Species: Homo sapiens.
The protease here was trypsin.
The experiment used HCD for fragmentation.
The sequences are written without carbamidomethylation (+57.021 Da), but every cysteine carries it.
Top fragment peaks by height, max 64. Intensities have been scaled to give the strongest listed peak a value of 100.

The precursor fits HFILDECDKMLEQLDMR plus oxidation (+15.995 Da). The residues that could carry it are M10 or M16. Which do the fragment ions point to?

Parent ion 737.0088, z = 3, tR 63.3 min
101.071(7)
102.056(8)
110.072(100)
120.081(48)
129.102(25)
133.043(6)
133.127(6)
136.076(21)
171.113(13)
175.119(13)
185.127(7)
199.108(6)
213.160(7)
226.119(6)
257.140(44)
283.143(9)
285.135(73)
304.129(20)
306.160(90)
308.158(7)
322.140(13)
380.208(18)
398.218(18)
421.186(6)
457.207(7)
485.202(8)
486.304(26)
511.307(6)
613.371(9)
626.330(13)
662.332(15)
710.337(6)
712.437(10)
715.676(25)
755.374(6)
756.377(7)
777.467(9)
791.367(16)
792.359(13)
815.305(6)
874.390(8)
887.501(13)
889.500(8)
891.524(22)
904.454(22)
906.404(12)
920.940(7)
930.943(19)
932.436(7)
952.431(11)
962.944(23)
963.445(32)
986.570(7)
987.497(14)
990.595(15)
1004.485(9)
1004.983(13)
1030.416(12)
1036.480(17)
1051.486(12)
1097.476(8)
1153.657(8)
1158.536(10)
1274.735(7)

On the basis of y2 at 306.160, y6 at 791.367 and y7 at 904.454, the site that fits is M10, not M16. With the modification at M10, the peptide reads HFILDECDKM[+15.9949]LEQLDMR.

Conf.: 0.99
Fragment annotation: [(175.119, "y1 +R"), (306.160, "y2 +M"), (421.186, "y3 +D"), (662.332, "y5 +QL"), (791.367, "y6 +E"), (904.454, "y7 +L"), (1051.486, "y8 +M[+15.9949]"), (906.404, "y14^2"), (962.944, "y15^2 +I"), (1036.480, "y16^2 +F"), (285.135, "b2 +HF"), (398.218, "b3 +I"), (511.307, "b4 +L"), (626.330, "b5 +D"), (755.374, "b6 +E"), (1158.536, "b9 +CDK"), (952.431, "b15^2"), (987.497, "y8-CH4SO"), (930.943, "y15-CH4SO^2"), (1004.485, "y16-CH4SO^2"), (380.208, "b3-H2O"), (257.140, "a2"), (715.676, "parent-CH4SO^3"), (101.071, "immonium Q"), (102.056, "immonium E"), (110.072, "immonium H"), (120.081, "immonium F"), (133.043, "immonium C(cam)"), (963.445, "y15^2 isotope"), (1004.983, "y16-CH4SO^2 isotope")]